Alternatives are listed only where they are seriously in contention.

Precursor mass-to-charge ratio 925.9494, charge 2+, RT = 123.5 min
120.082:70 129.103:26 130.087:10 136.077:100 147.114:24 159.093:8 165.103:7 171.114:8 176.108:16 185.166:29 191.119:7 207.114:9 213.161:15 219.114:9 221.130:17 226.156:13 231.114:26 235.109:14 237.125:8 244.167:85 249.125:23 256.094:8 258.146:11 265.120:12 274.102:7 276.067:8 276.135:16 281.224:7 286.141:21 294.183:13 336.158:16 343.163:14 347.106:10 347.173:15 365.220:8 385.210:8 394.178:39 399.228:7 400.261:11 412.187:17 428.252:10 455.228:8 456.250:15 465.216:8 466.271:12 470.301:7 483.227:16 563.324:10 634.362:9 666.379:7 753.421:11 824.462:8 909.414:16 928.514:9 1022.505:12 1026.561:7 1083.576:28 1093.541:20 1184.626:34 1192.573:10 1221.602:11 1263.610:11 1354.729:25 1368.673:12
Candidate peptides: {"FTYAFQAIC[Carbamidomethyl]DAYGVPK": "99%"}
Chemical formula: C87H123N19O24S; Calculated monoisotopic mass: 1849.8709 Da; Explained intensity: 65%; Bond coverage: 12 of 15; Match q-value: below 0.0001; Protein match: V-type proton ATPase subunit a (VPH1, Q59R99); Protein positions: 380-395; Observed mass: 1849.884 Da; Order not fixed by the main ion series: F1-T2, C9-D10, G13-V14
Assignments: F immonium 120.082, y1-H2O+ 129.103, y1-NH3+ 130.087, Y immonium 136.077, y1+ 147.114, internal AF-CO 191.119, internal YA-CO 207.114, internal AF 219.114, a2+ 221.130, y2-H2O+ 226.156, b2-H2O+ 231.114, internal YA 235.109, internal TY-CO 237.125, y2+ 244.167, b2+ 249.125, internal TY 265.120, internal C[Carbamidomethyl]D 276.067, internal FQ 276.135, internal TYA 336.158, internal C[Carbamidomethyl]DA 347.106, internal AFQ 347.173, b3-H2O+ 394.178, y4+ 400.261, b3+ 412.187, a4+ 455.228, b4-H2O+ 465.216, b4+ 483.227, y5+ 563.324, y6+ 634.362, y8+ 909.414, y9+ 1022.505, y10+ 1093.541, y11+ 1221.602, y12+ 1368.673

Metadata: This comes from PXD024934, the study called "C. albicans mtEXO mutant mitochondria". The sample comes from Candida albicans. Conditions of this sample: material: isolated mitochondria; extract: FASP trypsin digest. The proteins had been digested by trypsin. How were the spectra acquired? On LTQ Orbitrap Elite, using HCD.